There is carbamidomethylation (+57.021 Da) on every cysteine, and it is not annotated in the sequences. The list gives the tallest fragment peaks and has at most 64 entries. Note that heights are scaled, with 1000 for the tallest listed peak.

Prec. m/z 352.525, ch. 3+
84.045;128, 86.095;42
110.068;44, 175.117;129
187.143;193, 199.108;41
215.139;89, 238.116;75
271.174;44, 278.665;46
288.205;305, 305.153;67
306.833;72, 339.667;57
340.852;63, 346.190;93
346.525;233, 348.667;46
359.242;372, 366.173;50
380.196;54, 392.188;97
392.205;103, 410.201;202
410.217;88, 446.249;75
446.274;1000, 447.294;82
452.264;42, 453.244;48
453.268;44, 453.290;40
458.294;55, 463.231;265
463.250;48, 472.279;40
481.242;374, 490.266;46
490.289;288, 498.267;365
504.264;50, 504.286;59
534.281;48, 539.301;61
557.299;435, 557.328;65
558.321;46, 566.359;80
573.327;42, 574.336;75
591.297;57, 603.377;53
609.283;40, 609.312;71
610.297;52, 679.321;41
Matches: {"TPGPGAQSALR as its M+1 isotope": 0.80, "TM[Oxidation]TLFSALR": 0.10}
Neutral mass: 1054.553 Da (M+1 peak)
Peak identities, assuming the first: 446.27 -> y4 | 481.24 -> b6 | 359.24 -> y3 | 288.21 -> y2 | 463.23 -> b6-H2O | 346.53 -> prec-H2O+++ isotope | 410.20 -> b5 | 175.12 -> y1 | 84.05 -> imm Q-NH3 | 346.19 -> prec-H2O+++ | 574.34 -> y5 | 591.30 -> b7-H2O | 380.20 -> internal PGPGA | 453.24 -> a6 | 278.67 -> y5-H2O++ | 271.17 -> y2-NH3 | 86.10 -> imm L/I | 199.11 -> b2

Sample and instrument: The origin of the sample is Homo sapiens. Shotgun proteome profiling of a human induced pluripotent stem cell line using a long monolithic silica C18 column without prefractionation. Replicate injections were measured to build a protein database; no experimental comparison is designed. Sample details: material: induced pluripotent stem cells; strain: 32R1-P32. Digestion protease: trypsin. Which instrument? TripleTOF 5600.